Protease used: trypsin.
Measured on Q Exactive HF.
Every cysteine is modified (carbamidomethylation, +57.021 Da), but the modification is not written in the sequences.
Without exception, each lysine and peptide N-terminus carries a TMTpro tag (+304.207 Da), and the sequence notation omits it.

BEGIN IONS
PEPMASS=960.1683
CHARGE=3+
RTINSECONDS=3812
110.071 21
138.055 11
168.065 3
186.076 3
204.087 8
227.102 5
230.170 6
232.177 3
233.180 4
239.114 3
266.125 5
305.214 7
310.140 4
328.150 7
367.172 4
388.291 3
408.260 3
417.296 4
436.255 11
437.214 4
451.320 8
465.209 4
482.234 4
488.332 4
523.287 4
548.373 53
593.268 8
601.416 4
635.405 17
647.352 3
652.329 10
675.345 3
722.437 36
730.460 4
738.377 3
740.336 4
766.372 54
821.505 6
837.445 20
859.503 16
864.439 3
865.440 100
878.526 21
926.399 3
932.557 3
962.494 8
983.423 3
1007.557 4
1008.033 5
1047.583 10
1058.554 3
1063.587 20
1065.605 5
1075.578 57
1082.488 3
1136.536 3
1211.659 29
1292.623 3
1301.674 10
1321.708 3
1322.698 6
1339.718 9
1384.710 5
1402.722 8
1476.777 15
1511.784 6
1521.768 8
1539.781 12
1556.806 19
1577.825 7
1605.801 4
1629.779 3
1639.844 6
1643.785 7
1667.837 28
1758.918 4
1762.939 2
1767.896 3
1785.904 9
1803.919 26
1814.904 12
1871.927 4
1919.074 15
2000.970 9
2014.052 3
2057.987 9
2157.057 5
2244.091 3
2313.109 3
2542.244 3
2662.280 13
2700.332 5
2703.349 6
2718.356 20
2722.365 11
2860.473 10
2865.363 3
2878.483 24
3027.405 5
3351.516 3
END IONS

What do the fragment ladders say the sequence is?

Precursor neutral mass is 2877.483 Da (m/z 960.1683, charge state 3+).

The y ions, taken from the C-terminus, build up from water plus a proton (19.018):
y1 451.320: +432.302 = K(+304.21)
y2 548.373: +97.053 = P
y3 635.405: +87.032 = S
y4 722.437: +87.032 = S
y5 821.505: +99.068 = V
y6 878.526: +57.021 = G
y ion 1211.659: +333.133 = a gap (could be F + W, or M(+15.99) + W, in either order)
y ion 1339.718: +128.059 = Q
y ion 1476.777: +137.059 = H
y ion 1577.825: +101.048 = T
y ion 1803.919: +226.094 = a gap (could be E + P, in either order)
y ion 2014.052: +210.133 = a gap (could be L/I + P, in either order)
Beyond the last y ion, up to the whole peptide (MH+): 864.44 = a gap (residues unknown)

b series, read from the N-terminus, beginning at a proton (1.007):
b1 436.255: +435.248 = M with the terminal +304.21
b2 523.287: +87.032 = S
b3 652.329: +129.042 = E
b4 766.372: +114.043 = N
b5 865.440: +99.068 = V
b6 962.494: +97.054 = P
b7 1075.578: +113.084 = L/I
b9 1301.674: +226.096 = a gap (could be E + P, in either order)
b10 1402.722: +101.048 = T
b11 1539.781: +137.059 = H
b12 1667.837: +128.056 = Q
b13 1814.904: +147.067 = F
b14 1871.927: +57.023 = G
b15 2000.970: +129.043 = E
b16 2057.987: +57.017 = G
b17 2157.057: +99.070 = V
b18 2244.091: +87.034 = S
Beyond the last b ion, up to the whole peptide (MH+, less water): 616.39 = a gap (residues unknown)

These steps get as far as MSENVPL<226.096>THQFGEGVSSPK, leaving the gaps open. Leu and Ile weigh the same, so both are written L.

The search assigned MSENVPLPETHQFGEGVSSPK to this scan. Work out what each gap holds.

PE weighs 226.095, for the gap of 226.096.
Calculated mass 2877.483 Da; observed 2877.483 Da.

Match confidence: 0.99
Explained peaks: 865.440 b_5, 1075.578 b_7, 766.372 b_4, 548.373 y_2, 722.437 y_4, 1211.659 y_9, 1667.837 b_12, 1803.919 y_14, 2878.483 p, 110.071 immonium H, 878.526 y_6, 837.445 a_5, 635.405 y_3, 1476.777 y_11, 1539.781 b_11, 1814.904 b_13, 436.255 b_1, 652.329 b_3, 1301.674 b_9, 1047.583 a_7, 1785.904 y_14-18, 2000.970 b_15, 1339.718 y_10, 2057.987 b_16, 451.320 y_1, 1402.722 b_10, 962.494 b_6, 1521.768 b_11-18, 593.268 int(PETHQ), 328.150 int(PET), 305.214 tag ion, 1577.825 y_12, 1639.844 a_12, 821.505 y_5, 1511.784 a_11, 1322.698 y_10-17, 2157.057 b_17, 227.102 int(PE), 266.125 int(HQ), 1384.710 b_10-18, 1871.927 b_14, 523.287 b_2, 367.172 int(THQ), 310.140 int(PET-18), 740.336 int(PETHQF), 465.209 int(PETH), 2014.052 y_16, 738.377 a_4, 239.114 int(TH), 1321.708 y_10-18, 1058.554 b_7-17, 2313.109 b_19-18, 2244.091 b_18, 675.345 int(PLPETH), 408.260 a_1